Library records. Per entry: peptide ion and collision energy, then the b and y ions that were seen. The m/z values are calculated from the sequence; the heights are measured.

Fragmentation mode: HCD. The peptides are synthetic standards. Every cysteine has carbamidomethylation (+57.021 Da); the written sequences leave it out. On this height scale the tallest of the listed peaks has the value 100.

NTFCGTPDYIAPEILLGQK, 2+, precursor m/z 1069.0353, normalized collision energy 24
	147.113 ... 2 = y1+
	216.098 ... 14 = b2+
	275.171 ... 2 = y2+
	332.193 ... 14 = y3+
	363.166 ... 14 = b3+
	445.277 ... 9 = y4+
	523.197 ... 10 = b4+
	558.361 ... 11 = y5+
	580.218 ... 5 = b5+
	671.445 ... 5 = y6+
	681.266 ... 32 = b6+
	728.906 ... 5 = y13++
	779.430 ... 1 = y14++
	887.956 ... 5 = y16++
	893.346 ... 3 = b8+
	897.540 ... 44 = y8+
	961.490 ... 8 = y17++
	968.578 ... 44 = y9+
	1056.409 ... 3 = b9+
	1081.662 ... 14 = y10+
	1169.493 ... 7 = b10+
	1240.530 ... 6 = b11+
	1244.725 ... 8 = y11+
	1359.752 ... 3 = y12+
	1456.805 ... 100 = y13+
	1557.852 ... 4 = y14+
	1614.874 ... 11 = y15+
	1774.904 ... 2 = y16+

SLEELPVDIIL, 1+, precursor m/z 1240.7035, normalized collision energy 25
	201.123 ... 4 = b2+
	330.166 ... 5 = b3+
	459.209 ... 35 = b4+
	572.293 ... 46 = b5+
	669.418 ... 100 = y6+
	768.414 ... 17 = b7+
	782.502 ... 10 = y7+
	883.441 ... 45 = b8+
	996.525 ... 81 = b9+

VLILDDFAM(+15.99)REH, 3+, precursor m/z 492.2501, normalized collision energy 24
	156.077 ... 4 = y1+
	213.160 ... 23 = b2+
	326.244 ... 3 = b3+
	403.684 ... 2 = y6++
	441.220 ... 1 = y3+
	461.198 ... 3 = y7++
	518.711 ... 11 = y8++
	575.253 ... 35 = y9++
	588.256 ... 1 = y4+
	631.795 ... 100 = y10++
	659.293 ... 3 = y5+
	688.337 ... 22 = y11++
	806.361 ... 2 = y6+
	921.388 ... 1 = y7+
	1036.415 ... 3 = y8+
	1149.499 ... 1 = y9+

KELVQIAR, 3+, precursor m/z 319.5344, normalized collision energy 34
	175.119 ... 100 = y1+
	180.124 ... 2 = y3++
	246.156 ... 97 = y2+
	258.145 ... 34 = b2+
	359.240 ... 88 = y3+
	371.229 ... 75 = b3+
	414.751 ... 1 = y7++
	487.299 ... 24 = y4+
	586.367 ... 1 = y5+
	598.356 ... 2 = b5+

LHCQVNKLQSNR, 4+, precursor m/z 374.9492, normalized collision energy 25
	175.119 ... 7 = y1+
	188.601 ... 1 = y3++
	206.094 ... 1 = b3++
	251.150 ... 38 = b2+
	252.630 ... 1 = y4++
	270.123 ... 7 = b4++
	289.162 ... 9 = y2+
	309.172 ... 1 = y5++
	319.658 ... 1 = b5++
	373.219 ... 24 = y6++
	374.534 ... 2 = b9+++
	376.194 ... 37 = y3+
	411.181 ... 18 = b3+
	416.216 ... 1 = y10+++
	430.241 ... 100 = y7++
	441.559 ... 1 = b11+++
	461.902 ... 11 = y11+++
	479.775 ... 20 = y8++
	497.269 ... 6 = b8++
	504.252 ... 46 = y4+
	539.240 ... 36 = b4+
	543.804 ... 1 = y9++
	561.298 ... 1 = b9++
	617.337 ... 50 = y5+
	623.820 ... 2 = y10++
	638.308 ... 2 = b5+
	745.432 ... 3 = y6+
	752.351 ... 2 = b6+

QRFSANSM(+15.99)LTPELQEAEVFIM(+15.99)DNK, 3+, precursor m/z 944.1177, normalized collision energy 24
	147.113 ... 30 = y1+
	261.156 ... 22 = y2+
	376.183 ... 32 = y3+
	469.711 ... 45 = b8++
	523.218 ... 54 = y4+
	576.777 ... 70 = b10++
	590.305 ... 18 = b5+
	636.302 ... 47 = y5+
	670.314 ... 20 = y11++
	689.825 ... 36 = b12++
	783.371 ... 79 = y6+
	791.377 ... 24 = y13++
	791.379 ... 24 = b7+
	810.396 ... 21 = b14++
	839.903 ... 87 = y14++
	882.439 ... 56 = y7+
	910.436 ... 24 = b16++
	1011.482 ... 40 = y8+
	1024.491 ... 52 = b18++
	1051.499 ... 25 = b9+
	1082.519 ... 53 = y9+
	1098.026 ... 19 = b19++
	1152.547 ... 100 = b10+
	1154.568 ... 46 = b20++
	1211.561 ... 40 = y10+
	1339.620 ... 31 = y11+
	1678.799 ... 38 = y14+

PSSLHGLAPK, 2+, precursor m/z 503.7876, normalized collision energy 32
	147.113 ... 25 = y1+
	185.092 ... 23 = b2+
	244.166 ... 100 = y2+
	272.124 ... 20 = b3+
	290.148 ... 6 = b6++
	311.687 ... 13 = y6++
	315.203 ... 23 = y3+
	346.690 ... 7 = b7++
	368.229 ... 2 = y7++
	382.208 ... 13 = b8++
	385.208 ... 6 = b4+
	411.745 ... 14 = y8++
	428.287 ... 3 = y4+
	430.735 ... 3 = b9++
	455.261 ... 41 = y9++
	485.308 ... 40 = y5+
	522.267 ... 12 = b5+
	622.367 ... 51 = y6+
	692.373 ... 19 = b7+
	763.410 ... 55 = b8+
	822.483 ... 45 = y8+
	860.462 ... 2 = b9+
	909.515 ... 65 = y9+

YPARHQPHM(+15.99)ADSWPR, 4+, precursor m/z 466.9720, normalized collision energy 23
	136.589 ... 2 = y2++
	175.119 ... 1 = y1+
	229.629 ... 1 = y3++
	261.123 ... 2 = b2+
	272.172 ... 18 = y2+
	273.145 ... 1 = y4++
	313.164 ... 1 = b5++
	329.835 ... 1 = b8+++
	377.193 ... 4 = b6++
	378.847 ... 8 = b9+++
	402.526 ... 5 = b10+++
	414.189 ... 1 = y10+++
	425.720 ... 1 = b7++
	439.695 ... 4 = y7++
	440.868 ... 12 = b11+++
	458.251 ... 3 = y3+
	459.875 ... 1 = y11+++
	469.879 ... 4 = b12+++
	494.249 ... 7 = b8++
	508.224 ... 1 = y8++
	511.909 ... 1 = y12+++
	531.905 ... 3 = b13+++
	535.588 ... 20 = y13+++
	545.283 ... 9 = y4+
	556.751 ... 6 = y9++
	567.939 ... 100 = y14+++
	620.780 ... 1 = y10++
	625.320 ... 1 = b5+
	660.310 ... 5 = y5+
	660.799 ... 3 = b11++
	689.309 ... 1 = y11++
	704.315 ... 6 = b12++
	731.347 ... 3 = y6+
	753.379 ... 1 = b6+
	878.383 ... 1 = y7+

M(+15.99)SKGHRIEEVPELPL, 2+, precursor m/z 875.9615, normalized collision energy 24
	229.155 ... 32 = y2+
	342.239 ... 5 = y3+
	568.334 ... 21 = y5+
	592.298 ... 7 = b10++
	640.824 ... 3 = b11++
	705.346 ... 19 = b12++
	758.928 ... 2 = y13++
	761.888 ... 100 = b13++
	810.414 ... 6 = b14++
	955.478 ... 2 = b8+
	1084.520 ... 2 = b9+
	1183.589 ... 24 = b10+
	1409.684 ... 5 = b12+
	1522.768 ... 21 = b13+

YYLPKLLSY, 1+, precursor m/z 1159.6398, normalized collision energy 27
	269.113 ... 1 = y2+
	327.134 ... 11 = b2+
	440.218 ... 6 = b3+
	495.281 ... 1 = y4+
	537.271 ... 2 = b4+
	623.376 ... 2 = y5+
	665.366 ... 7 = b5+
	720.429 ... 100 = y6+
	778.450 ... 52 = b6+
	833.513 ... 15 = y7+
	891.534 ... 53 = b7+
	978.566 ... 17 = b8+
	996.576 ... 3 = y8+

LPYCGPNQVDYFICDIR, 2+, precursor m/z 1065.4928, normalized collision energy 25
	175.119 ... 22 = y1+
	211.144 ... 23 = b2+
	288.203 ... 88 = y2+
	374.207 ... 19 = b3+
	403.230 ... 12 = y3+
	534.238 ... 36 = b4+
	563.261 ... 50 = y4+
	591.260 ... 22 = b5+
	676.345 ... 22 = y5+
	770.367 ... 11 = y12++
	798.877 ... 9 = y13++
	802.355 ... 13 = b7+
	823.413 ... 33 = y6+
	878.893 ... 43 = y14++
	930.414 ... 15 = b8+
	960.424 ... 28 = y15++
	986.476 ... 50 = y7+
	1008.951 ... 100 = y16++
	1029.482 ... 21 = b9+
	1101.503 ... 64 = y8+
	1144.509 ... 33 = b10+
	1200.572 ... 34 = y9+
	1307.573 ... 7 = b11+
	1328.630 ... 14 = y10+
	1454.641 ... 11 = b12+
	1539.726 ... 29 = y12+
	1567.725 ... 9 = b13+
	1596.748 ... 52 = y13+
	1756.778 ... 14 = y14+
	1842.783 ... 13 = b15+
	1919.841 ... 9 = y15+

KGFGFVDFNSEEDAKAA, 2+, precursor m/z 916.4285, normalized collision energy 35
	161.092 ... 12 = y2+
	186.124 ... 20 = b2+
	289.187 ... 100 = y3+
	333.192 ... 37 = b3+
	360.224 ... 39 = y4+
	390.214 ... 29 = b4+
	475.251 ... 13 = y5+
	537.282 ... 65 = b5+
	550.264 ... 12 = b10++
	604.294 ... 10 = y6+
	636.350 ... 84 = b6+
	751.377 ... 93 = b7+
	836.386 ... 3 = b15++
	871.905 ... 19 = b16++
	898.446 ... 47 = b8+
	934.411 ... 7 = y9+
	1012.489 ... 40 = b9+
	1081.480 ... 20 = y10+
	1099.521 ... 18 = b10+
	1196.507 ... 5 = y11+
	1228.563 ... 17 = b11+
	1295.575 ... 4 = y12+
	1357.606 ... 9 = b12+
	1472.633 ... 7 = b13+
	1543.670 ... 5 = b14+